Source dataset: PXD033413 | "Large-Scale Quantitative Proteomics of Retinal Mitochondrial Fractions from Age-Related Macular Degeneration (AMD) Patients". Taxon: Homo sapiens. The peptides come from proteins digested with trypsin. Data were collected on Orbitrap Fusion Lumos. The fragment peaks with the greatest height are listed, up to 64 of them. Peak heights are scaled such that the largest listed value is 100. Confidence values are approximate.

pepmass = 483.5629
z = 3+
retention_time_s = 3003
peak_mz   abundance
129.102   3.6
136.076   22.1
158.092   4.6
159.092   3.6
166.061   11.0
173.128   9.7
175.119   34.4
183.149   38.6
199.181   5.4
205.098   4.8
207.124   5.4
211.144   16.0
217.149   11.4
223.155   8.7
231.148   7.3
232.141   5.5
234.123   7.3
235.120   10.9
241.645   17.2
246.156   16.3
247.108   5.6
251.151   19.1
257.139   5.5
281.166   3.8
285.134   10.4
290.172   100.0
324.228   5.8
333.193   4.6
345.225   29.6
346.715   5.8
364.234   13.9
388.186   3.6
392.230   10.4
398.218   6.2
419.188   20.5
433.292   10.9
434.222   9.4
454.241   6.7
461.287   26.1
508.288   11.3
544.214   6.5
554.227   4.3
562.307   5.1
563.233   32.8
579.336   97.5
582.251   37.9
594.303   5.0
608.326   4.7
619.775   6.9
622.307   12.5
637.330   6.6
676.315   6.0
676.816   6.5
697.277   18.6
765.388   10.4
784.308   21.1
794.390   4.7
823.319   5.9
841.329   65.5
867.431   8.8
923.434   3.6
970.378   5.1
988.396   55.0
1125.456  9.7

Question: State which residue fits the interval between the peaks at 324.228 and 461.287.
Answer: The gap comes to 137.059. The residue that fits is histidine (H), residue mass 137.059.

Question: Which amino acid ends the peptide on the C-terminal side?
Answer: It is arginine (R).

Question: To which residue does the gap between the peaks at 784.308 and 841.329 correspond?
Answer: With a residue mass of 57.021, glycine (G) matches the gap of 57.021.

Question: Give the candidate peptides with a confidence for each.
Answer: PIIHFGSDYEDR
Probability: 99%
Lower-ranked matches: -

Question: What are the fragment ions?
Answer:
Imm-Y: 136.076
y1-NH3: 158.092
y1: 175.119
a2: 183.149
FG internal: 205.098
b2: 211.144
IH-CO internal: 223.155
b4++: 231.148
IH internal: 251.151
HF-CO internal: 257.139
HF internal: 285.134
b3: 324.228
b6++: 333.193
IIH internal: 364.234
IHF internal: 398.218
y3: 419.188
a4: 433.292
b8++: 434.222
b4: 461.287
y9-H2O++: 554.227
y9++: 563.233
y4: 582.251
y10++: 619.775
y11++: 676.315
y11++ isotope: 676.816
y5: 697.277
y6: 784.308
y7-H2O: 823.319
y7: 841.329
b8: 867.431
y8-H2O: 970.378
y8: 988.396
y9: 1125.456

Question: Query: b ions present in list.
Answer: b2, b3, b4, b6 and b8.

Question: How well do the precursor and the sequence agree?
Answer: Taking 483.5650 as the calculated m/z, the error equals -4.4 ppm.